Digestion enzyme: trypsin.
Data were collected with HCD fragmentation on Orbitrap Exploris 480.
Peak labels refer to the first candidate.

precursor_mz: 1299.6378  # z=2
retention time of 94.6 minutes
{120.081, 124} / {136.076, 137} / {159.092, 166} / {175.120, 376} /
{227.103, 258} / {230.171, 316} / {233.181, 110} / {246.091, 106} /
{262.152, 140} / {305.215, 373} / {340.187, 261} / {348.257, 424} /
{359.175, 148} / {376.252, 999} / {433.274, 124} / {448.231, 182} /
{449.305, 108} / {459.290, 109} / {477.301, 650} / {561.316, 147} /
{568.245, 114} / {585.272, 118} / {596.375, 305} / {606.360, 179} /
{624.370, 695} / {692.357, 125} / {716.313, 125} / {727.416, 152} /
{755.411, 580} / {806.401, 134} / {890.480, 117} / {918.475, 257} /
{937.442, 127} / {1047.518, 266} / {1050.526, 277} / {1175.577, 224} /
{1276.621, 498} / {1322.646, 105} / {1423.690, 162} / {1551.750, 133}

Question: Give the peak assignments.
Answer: 175.120: y1 +R, 262.152: y2 +S, 448.231: y3 +W, 561.316: y4 +L, 692.357: y5 +M, 806.401: y6 +N, 937.442: y7 +M, 1050.526: y8 +L, 1276.621: y10 +PE, 1423.690: y11 +F, 1551.750: y12 +Q, 376.252: b1 +(tmtpro)-A, 477.301: b2 +T, 624.370: b3 +F, 755.411: b4 +M, 918.475: b5 +Y, 1047.518: b6 +E, 1175.577: b7 +Q, 1322.646: b8 +F, 459.290: b2-H2O, 606.360: b3-H2O, 348.257: a1, 449.305: a2, 596.375: a3, 727.416: a4, 890.480: a5, 227.103: int(PE), 246.091: int(MN), 340.187: int(PEL), 359.175: int(LMN), 568.245: int(YEQF), 585.272: int(PELMN), 716.313: int(PELMNM), 120.081: F immonium, 136.076: Y immonium, 159.092: W immonium, 305.215: whole tag

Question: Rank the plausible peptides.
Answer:
1. (tmtpro)-ATFMYEQFPELMNMLWSR | secure, 99%

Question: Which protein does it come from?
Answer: Clathrin interactor 1 (Clint1, Q99KN9), residues 58 to 75.

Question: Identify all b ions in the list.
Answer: b1, b2, b3, b4, b5, b6, b7 and b8.